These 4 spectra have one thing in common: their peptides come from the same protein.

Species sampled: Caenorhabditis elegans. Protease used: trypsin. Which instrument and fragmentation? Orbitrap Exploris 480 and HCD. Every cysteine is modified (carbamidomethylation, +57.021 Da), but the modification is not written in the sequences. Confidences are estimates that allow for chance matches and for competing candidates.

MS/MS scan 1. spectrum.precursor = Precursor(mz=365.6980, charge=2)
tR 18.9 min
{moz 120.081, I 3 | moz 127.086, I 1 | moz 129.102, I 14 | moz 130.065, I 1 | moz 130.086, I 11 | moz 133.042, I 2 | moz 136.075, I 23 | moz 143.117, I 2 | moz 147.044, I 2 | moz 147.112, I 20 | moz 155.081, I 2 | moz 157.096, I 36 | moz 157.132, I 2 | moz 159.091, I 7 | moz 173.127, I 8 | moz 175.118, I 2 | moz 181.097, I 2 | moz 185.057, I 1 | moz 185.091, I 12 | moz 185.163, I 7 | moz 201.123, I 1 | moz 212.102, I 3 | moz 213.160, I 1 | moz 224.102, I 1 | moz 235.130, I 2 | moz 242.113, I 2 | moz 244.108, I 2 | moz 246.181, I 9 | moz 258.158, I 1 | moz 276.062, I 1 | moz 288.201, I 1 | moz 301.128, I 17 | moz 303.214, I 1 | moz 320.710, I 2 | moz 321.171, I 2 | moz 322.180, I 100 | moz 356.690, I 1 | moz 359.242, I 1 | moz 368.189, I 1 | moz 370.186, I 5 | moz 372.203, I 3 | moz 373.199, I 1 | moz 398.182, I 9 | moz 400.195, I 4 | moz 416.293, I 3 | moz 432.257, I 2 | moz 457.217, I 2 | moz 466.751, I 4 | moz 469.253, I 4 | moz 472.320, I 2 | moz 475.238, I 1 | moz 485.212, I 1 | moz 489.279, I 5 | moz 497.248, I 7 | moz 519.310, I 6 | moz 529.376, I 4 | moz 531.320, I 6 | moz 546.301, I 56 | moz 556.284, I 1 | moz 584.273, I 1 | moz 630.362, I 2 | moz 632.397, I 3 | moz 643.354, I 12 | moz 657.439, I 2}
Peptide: SPGGWVK
Conf.: 99%
Explained peaks:
- int. PG-CO, 127.086
- y(1)-H2O, 129.102
- y(1)-NH3, 130.086
- y(1), 147.112
- int. PG, 155.081
- a(2), 157.096
- imm. W, 159.091
- b(2), 185.091
- int. PGG, 212.102
- b(3)-H2O, 224.102
- b(3), 242.113
- int. GW, 244.108
- y(2), 246.181
- int. GGW, 301.128
- y(6)++, 322.180
- p-H2O++, 356.690
- int. PGGW, 398.182
- int. GGWV, 400.195
- y(3), 432.257
- a(5), 457.217
- b(5), 485.212
- y(4), 489.279
- int. PGGWV, 497.248
- y(5), 546.301
- y(6), 643.354

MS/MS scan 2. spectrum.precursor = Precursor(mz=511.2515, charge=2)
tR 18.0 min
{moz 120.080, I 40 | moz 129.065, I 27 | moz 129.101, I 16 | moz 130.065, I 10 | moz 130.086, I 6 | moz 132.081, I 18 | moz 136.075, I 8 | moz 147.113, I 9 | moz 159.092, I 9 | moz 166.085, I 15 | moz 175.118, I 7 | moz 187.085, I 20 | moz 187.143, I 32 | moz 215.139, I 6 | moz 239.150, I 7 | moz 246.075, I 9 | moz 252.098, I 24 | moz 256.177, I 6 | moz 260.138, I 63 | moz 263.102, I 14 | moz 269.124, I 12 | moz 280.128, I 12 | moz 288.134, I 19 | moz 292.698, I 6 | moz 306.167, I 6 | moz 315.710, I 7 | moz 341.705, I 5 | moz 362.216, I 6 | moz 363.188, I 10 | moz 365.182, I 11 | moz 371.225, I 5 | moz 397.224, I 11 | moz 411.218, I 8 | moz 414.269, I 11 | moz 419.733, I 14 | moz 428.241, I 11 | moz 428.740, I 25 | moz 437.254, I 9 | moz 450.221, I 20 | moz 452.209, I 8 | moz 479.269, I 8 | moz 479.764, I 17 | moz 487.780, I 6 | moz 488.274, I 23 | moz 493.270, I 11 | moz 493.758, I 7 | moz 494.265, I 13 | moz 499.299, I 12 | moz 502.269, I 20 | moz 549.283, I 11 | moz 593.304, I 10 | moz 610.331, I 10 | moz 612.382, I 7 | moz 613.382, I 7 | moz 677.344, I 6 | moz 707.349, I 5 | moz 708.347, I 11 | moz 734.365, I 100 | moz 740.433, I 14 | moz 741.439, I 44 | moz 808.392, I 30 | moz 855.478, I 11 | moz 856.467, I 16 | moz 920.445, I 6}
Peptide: TWGQVSSEK
Conf.: 99%
Explained peaks:
- y(1)-H2O, 129.101
- y(1)-NH3, 130.086
- y(1), 147.113
- imm. W, 159.092
- a(2), 260.138
- b(2), 288.134
- y(3), 363.188
- y(4), 450.221
- y(8)-NH3++, 452.209
- y(5), 549.283
- y(6), 677.344
- y(7), 734.365
- y(8), 920.445

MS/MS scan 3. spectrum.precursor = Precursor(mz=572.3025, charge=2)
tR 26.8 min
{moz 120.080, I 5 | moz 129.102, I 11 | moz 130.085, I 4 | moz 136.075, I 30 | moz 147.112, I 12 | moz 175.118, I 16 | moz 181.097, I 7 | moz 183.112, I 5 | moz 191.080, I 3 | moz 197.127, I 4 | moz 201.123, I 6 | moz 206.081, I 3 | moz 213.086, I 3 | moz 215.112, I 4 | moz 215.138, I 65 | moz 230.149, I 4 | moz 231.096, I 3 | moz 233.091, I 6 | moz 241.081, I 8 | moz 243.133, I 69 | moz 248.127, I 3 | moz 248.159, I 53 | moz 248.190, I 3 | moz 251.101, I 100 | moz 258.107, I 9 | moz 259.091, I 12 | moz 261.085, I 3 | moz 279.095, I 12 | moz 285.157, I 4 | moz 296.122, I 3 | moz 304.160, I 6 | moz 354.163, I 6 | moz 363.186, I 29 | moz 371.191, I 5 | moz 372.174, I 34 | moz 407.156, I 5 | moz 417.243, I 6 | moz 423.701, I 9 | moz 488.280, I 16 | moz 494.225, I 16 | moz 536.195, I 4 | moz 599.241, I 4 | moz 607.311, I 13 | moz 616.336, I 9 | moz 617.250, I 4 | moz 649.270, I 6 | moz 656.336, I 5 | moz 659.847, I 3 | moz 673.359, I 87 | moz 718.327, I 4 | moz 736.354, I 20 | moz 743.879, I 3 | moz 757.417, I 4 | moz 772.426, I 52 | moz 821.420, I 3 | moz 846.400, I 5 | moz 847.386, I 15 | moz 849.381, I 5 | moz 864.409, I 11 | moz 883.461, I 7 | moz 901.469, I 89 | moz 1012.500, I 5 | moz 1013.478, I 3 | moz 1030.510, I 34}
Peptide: IEEVGQALER
Conf.: 99%
Explained peaks:
- y(1), 175.118
- a(2), 215.138
- int. EE-CO, 231.096
- int. EE-H2O, 241.081
- b(2), 243.133
- int. EE, 259.091
- int. VGQ, 285.157
- y(2), 304.160
- b(3)-H2O, 354.163
- b(3), 372.174
- y(3), 417.243
- y(4), 488.280
- y(5), 616.336
- y(6)-NH3, 656.336
- y(6), 673.359
- y(7), 772.426
- y(8)-H2O, 883.461
- y(8), 901.469
- y(9)-H2O, 1012.500
- y(9)-NH3, 1013.478
- y(9), 1030.510

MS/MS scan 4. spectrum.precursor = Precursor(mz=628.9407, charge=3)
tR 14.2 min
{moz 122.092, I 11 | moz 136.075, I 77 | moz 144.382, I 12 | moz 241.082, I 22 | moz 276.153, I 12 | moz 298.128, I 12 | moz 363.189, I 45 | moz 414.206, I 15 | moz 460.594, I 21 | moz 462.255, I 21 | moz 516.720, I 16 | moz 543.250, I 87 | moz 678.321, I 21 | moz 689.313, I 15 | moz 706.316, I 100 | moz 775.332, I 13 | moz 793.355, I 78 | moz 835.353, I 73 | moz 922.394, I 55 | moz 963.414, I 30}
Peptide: RQEEYEQESEDVSEK
Conf.: 99%
Explained peaks:
- imm. Y, 136.075
- y(2), 276.153
- y(3), 363.189
- b(3), 414.206
- y(4), 462.255
- y(9)-H2O++, 516.720
- b(4), 543.250
- a(5), 678.321
- b(5), 706.316
- y(7)-H2O, 775.332
- y(7), 793.355
- b(6), 835.353
- y(8), 922.394
- b(7), 963.414

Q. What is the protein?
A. Protein CDV3 homolog (CELE_F42A10.5, Q20310).

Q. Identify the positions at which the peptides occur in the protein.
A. IEEVGQALER (23-32), RQEEYEQESEDVSEK (36-50), TWGQVSSEK (108-116), SPGGWVK (185-191).

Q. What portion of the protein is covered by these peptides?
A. 15% (41 of 272 residues).